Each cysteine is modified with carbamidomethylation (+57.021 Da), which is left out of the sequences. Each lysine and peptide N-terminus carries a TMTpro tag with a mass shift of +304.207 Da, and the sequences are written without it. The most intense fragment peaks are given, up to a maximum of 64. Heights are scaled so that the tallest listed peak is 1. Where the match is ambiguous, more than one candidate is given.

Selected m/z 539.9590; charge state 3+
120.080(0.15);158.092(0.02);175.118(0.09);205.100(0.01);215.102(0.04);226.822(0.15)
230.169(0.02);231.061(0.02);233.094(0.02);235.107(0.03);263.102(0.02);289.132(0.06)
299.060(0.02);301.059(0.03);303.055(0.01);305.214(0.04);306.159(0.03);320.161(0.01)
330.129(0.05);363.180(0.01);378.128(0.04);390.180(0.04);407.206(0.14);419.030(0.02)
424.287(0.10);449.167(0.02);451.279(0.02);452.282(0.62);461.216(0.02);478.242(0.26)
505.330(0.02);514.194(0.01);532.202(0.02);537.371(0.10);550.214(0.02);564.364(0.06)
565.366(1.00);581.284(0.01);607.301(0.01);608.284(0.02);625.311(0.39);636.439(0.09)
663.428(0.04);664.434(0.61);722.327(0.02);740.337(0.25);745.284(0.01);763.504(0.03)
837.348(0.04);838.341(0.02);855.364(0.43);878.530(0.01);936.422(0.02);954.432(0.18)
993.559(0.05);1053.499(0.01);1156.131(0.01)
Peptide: FLVVDDFATMR
Estimated probability: 99%
Elemental formula: C68[13C]7H117N15[15N]2O20S
Calculated monoisotopic mass: 1616.8557 Da
Error: -0.3 ppm
Explained intensity: 91%
Bonds covered: 10 of 10
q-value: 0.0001
From protein: Chemotaxis protein CheY (cheY, Q6MM23)
Measured neutral mass: 1616.855 Da
Residues the ladder does not order: none
Ions assigned: b2 at 565.366; b1 at 452.282; b3 at 664.434; y7 at 855.364; y5 at 625.311; y4 at 478.242; y6 at 740.337; y8 at 954.432; imm(F) at 120.080; y3 at 407.206; a1 at 424.287; a2 at 537.371; y1 at 175.118; a3 at 636.439; y2-NH3 at 289.132; b6 at 993.559; internal VDD at 330.129; y3-NH3 at 390.180; internal VD at 215.102; internal DDF at 378.128; intact tag at 305.214; y7-H2O at 837.348; y2 at 306.159; b4 at 763.504; internal DF-CO at 235.107; internal DD at 231.061; y1-NH3 at 158.092; y8-H2O at 936.422; y5-NH3 at 608.284; y6-H2O at 722.327; internal TM at 233.094; internal DF at 263.102; y4-NH3 at 461.216; y7-NH3 at 838.341; internal DDFA at 449.167; b5 at 878.530; y9 at 1053.499; internal FAT at 320.161; internal TM-CO at 205.100; y5-H2O at 607.301

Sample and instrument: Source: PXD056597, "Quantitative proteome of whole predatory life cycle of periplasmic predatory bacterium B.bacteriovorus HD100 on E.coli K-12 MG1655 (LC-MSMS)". The analysed material came from Bdellovibrio bacteriovorus HD100. The sample: strain: HD100 and K-12 MG1655; material: cell pellet; genotype: wild type; medium: Ca/HEPES buffer. Digestion protease: trypsin. The data come from Orbitrap Fusion Lumos.